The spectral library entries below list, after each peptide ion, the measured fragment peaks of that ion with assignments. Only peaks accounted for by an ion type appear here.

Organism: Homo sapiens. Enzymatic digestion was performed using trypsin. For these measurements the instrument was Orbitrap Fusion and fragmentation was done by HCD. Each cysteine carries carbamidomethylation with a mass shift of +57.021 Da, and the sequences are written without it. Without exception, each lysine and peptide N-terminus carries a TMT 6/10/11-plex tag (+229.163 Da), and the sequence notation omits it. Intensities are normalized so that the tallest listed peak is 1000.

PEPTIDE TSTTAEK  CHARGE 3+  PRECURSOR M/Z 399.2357
{145.097, 80}(internal TA-CO) {155.082, 41}(internal TA-H2O)
{173.092, 132}(internal TA) {230.170, 656}(tag ion)
{244.157, 111}(y(2)-H2O++) {303.221, 51}(a(1)+)
{331.217, 214}(b(1)+) {376.275, 1000}(y(1)+)
{390.253, 50}(a(2)+) {418.250, 303}(b(2)+)
{487.308, 239}(y(2)-H2O+) {491.302, 139}(a(3)+)
{501.286, 351}(b(3)-H2O+) {505.318, 671}(y(2)+)
{519.296, 304}(b(3)+) {576.352, 339}(y(3)+)
{592.351, 85}(a(4)+) {602.334, 271}(b(4)-H2O+)
{620.346, 204}(b(4)+)
How sure: 99%